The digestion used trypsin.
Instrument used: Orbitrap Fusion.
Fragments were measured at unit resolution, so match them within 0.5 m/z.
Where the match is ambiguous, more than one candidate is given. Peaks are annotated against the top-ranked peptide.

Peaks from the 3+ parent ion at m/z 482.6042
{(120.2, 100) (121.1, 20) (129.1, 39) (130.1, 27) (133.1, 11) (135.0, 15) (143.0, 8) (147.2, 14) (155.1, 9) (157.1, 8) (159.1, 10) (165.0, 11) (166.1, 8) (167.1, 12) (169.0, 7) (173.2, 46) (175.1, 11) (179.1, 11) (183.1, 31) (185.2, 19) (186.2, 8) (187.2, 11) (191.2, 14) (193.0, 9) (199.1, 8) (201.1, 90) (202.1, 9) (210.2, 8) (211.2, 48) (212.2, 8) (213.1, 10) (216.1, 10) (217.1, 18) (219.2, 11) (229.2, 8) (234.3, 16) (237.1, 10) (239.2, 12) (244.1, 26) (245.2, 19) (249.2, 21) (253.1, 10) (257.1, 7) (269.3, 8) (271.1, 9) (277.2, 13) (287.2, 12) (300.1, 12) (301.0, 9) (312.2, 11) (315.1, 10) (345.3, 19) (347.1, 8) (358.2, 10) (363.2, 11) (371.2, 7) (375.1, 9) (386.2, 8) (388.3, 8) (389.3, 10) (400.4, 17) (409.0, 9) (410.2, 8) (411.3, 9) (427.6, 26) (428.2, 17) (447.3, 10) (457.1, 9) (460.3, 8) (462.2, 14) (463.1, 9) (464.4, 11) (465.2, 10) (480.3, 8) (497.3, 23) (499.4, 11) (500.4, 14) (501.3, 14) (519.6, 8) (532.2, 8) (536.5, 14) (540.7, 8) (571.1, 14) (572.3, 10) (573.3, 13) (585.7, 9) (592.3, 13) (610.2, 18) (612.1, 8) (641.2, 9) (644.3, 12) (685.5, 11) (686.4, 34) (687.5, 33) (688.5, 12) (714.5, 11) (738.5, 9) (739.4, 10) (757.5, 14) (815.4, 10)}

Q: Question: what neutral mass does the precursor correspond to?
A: 1444.791 Da [(m/z − 1.00728) × 3].

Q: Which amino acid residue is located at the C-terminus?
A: Threonine, symbol T.

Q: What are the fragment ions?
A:
y2 +AT: 191.2
y7++: 345.3
b3 +FPL: 358.2
b5 +TN: 573.3
b7 +AI: 757.5
y2-H2O: 173.2

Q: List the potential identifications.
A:
  FPLTNAIKDALAAT: 99%

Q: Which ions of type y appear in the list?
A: y2 and y7.

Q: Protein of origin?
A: Chitinase-3-like protein 1 (CHI3L1, P36222), residues 370 to 383.

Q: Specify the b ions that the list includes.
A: b3, b5 and b7.